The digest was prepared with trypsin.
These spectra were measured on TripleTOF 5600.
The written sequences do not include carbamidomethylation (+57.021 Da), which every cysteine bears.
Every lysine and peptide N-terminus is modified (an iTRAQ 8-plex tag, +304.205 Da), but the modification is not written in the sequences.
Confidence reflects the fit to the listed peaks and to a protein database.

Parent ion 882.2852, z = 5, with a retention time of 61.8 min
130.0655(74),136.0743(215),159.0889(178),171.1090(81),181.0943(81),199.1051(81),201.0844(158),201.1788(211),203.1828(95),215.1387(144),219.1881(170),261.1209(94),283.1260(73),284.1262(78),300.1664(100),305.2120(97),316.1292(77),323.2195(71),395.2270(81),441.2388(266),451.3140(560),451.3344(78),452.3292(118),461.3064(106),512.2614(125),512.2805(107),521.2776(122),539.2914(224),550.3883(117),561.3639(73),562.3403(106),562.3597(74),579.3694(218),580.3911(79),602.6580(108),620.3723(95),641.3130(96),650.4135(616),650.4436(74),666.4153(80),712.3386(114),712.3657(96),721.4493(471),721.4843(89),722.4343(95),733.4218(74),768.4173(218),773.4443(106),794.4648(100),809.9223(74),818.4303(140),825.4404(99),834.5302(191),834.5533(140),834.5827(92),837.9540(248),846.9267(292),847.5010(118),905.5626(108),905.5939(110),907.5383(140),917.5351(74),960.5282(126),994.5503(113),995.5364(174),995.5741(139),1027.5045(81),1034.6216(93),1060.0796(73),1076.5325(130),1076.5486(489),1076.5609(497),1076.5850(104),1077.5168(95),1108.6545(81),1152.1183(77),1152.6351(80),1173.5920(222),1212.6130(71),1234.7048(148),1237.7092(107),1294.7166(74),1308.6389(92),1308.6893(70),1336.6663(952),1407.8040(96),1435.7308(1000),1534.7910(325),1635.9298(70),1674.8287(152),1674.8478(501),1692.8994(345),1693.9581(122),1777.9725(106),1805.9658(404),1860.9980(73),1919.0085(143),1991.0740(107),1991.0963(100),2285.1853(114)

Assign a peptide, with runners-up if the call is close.
RPASNMDPYVVTGLLAETTLLWEPTLEAEALAAQK
Estimated confidence: very strong
Lower-ranked matches: none in contention

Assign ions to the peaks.
136.0743 -> imm(Y), 159.0889 -> imm(W), 201.0844 -> int AE, 215.1387 -> int TL, 261.1209 -> int PY, 305.2120 -> whole tag, 316.1292 -> int WE, 451.3140 -> y1, 461.3064 -> b1, 561.3639 -> y2-H2O, 562.3597 -> y2-NH3, 579.3694 -> y2, 641.3130 -> int PTLEAE, 650.4135 -> y3, 721.4493 -> y4, 773.4443 -> y12++, 809.9223 -> b12-NH3++, 818.4303 -> b12++, 834.5302 -> y5, 837.9540 -> y13++, 846.9267 -> b13++, 905.5626 -> y6, 995.5364 -> b16++, 1034.6216 -> y7, 1060.0796 -> b17++, 1076.5486 -> b7, 1152.1183 -> b19-H2O++, 1173.5920 -> b8, 1234.7048 -> y9, 1336.6663 -> b9, 1435.7308 -> b10, 1534.7910 -> b11, 1674.8478 -> b13-H2O, 1692.8994 -> b13, 1805.9658 -> b14, 1860.9980 -> y14, 1919.0085 -> b15

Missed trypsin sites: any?
None were missed.

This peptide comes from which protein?
Glutamine synthetase (Ahy_A04g021317, A0A445DJX1), residues 393 to 427; the same sequence is also encoded elsewhere (other genes: 1).

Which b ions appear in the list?
b1, b7, b8, b9, b10, b11, b12, b13, b14, b15, b16 and b17.

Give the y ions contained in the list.
y1, y2, y3, y4, y5, y6, y7, y9, y12, y13 and y14.